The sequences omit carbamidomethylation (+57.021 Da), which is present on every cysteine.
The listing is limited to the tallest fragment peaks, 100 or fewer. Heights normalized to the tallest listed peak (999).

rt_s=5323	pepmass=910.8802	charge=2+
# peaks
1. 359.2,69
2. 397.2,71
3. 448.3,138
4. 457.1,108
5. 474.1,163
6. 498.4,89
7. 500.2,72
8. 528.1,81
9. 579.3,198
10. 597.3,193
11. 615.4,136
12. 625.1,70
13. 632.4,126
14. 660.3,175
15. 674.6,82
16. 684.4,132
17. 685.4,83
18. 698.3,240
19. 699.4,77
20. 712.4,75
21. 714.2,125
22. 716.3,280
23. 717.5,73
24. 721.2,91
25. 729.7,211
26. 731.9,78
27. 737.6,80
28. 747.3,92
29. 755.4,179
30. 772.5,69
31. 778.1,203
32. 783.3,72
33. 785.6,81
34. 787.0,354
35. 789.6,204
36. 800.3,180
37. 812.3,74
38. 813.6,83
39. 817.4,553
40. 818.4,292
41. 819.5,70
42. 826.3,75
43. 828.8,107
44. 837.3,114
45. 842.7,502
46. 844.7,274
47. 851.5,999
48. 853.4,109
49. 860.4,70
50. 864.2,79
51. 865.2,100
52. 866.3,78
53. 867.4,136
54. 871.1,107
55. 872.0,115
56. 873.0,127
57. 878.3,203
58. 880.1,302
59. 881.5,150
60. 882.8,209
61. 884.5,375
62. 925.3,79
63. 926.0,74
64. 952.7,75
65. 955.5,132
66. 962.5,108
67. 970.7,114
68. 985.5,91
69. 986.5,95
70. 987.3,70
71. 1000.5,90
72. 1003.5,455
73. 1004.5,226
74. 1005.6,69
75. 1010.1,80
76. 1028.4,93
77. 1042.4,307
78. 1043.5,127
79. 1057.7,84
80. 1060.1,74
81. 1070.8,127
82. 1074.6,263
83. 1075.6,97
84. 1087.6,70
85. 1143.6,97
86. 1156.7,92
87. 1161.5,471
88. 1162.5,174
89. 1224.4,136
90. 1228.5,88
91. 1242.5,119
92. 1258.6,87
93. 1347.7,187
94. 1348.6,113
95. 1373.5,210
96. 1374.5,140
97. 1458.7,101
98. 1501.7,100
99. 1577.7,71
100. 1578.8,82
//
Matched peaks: [(448.3, "y4"), (579.3, "y5 +M"), (716.3, "y6 +H"), (817.4, "y7 +T"), (1003.5, "y8 +W"), (1074.6, "y9 +A"), (1161.5, "y10 +S"), (1347.7, "y11 +W"), (731.9, "y12²⁺ +D"), (1577.7, "y13 +D"), (853.4, "y14²⁺ +Q"), (359.2, "b3 +DQD"), (474.1, "b4 +D"), (660.3, "b5 +W"), (747.3, "b6 +S"), (1242.5, "b10"), (1373.5, "b11 +M"), (1501.7, "b12 +K"), (787.0, "b13²⁺ +A"), (851.5, "b14²⁺ +E"), (698.3, "y6-H2O"), (985.5, "y8-H2O"), (1143.6, "y10-H2O"), (457.1, "b4-NH3"), (1087.6, "b9-H2O"), (1224.4, "b10-H2O"), (717.5, "y6 13C"), (1075.6, "y9 13C"), (1162.5, "y10 13C"), (1348.6, "y11 13C"), (1374.5, "b11 13C"), (1578.8, "y13 13C")]
Best candidate: DQDDWSAWTHMKAET
Confidence in the match: almost certain
Modified residues: none
Elemental formula: C78H109N21O28S
Calculated mass: 1819.7472 Da
Matched intensity: 42%
Backbone bonds with an ion: 14 of 14
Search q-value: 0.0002
Protein match: Enolase 1-1 (eno101, P40370)
Protein positions: 299-313
Observed mass: 1819.746 Da

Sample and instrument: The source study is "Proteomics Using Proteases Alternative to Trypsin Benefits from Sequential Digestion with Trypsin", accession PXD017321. Organism(s): Schizosaccharomyces pombe OY26. The sample: strain: oy26; material: whole cell lysate; extract: in-gel digest with AspN. Enzyme: Asp-N. The fragmentation method was CID, and the measurements were made on LTQ Orbitrap Elite. The fragment scans are low resolution (about ±0.5 m/z).